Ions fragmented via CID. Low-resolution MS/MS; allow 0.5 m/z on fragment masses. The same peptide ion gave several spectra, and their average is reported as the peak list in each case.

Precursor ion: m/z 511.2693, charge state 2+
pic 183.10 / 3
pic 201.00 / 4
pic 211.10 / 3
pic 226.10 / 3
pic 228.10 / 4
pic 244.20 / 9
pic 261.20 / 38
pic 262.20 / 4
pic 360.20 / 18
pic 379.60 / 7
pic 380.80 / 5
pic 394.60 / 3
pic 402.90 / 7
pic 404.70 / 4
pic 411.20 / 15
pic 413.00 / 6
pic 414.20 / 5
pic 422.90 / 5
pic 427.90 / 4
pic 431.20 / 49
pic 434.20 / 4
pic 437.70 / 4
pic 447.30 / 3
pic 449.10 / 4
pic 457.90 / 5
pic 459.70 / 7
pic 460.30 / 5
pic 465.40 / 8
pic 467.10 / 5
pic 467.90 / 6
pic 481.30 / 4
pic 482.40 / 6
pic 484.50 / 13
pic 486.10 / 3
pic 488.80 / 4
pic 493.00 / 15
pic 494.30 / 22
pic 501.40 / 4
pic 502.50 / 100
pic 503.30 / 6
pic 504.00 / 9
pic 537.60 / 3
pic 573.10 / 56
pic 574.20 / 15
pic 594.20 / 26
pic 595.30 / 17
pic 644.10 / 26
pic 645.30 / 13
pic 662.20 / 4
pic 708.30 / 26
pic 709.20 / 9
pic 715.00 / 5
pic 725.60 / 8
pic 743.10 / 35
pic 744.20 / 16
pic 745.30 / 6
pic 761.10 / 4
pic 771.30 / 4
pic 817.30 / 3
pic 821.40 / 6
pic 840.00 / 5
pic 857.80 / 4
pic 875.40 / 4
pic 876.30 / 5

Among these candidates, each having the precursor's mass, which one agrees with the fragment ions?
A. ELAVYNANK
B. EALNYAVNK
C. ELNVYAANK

B, which is EALNYAVNK. b and y ions with a match: 5 for A, 12 for B and 4 for C.

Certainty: near certain, 99%
Identified fragments: 261.20 [y2 +NK], 360.20 [y3 +V], 431.20 [y4 +A], 594.20 [y5 +Y], 708.30 [y6 +N], 821.40 [y7 +L], 201.00 [b2 +EA], 662.20 [b6], 183.10 [b2-H2O], 411.20 [y7^2 or b4-NH3], 502.50 [p-H2O^2], 709.20 [y6 isotope]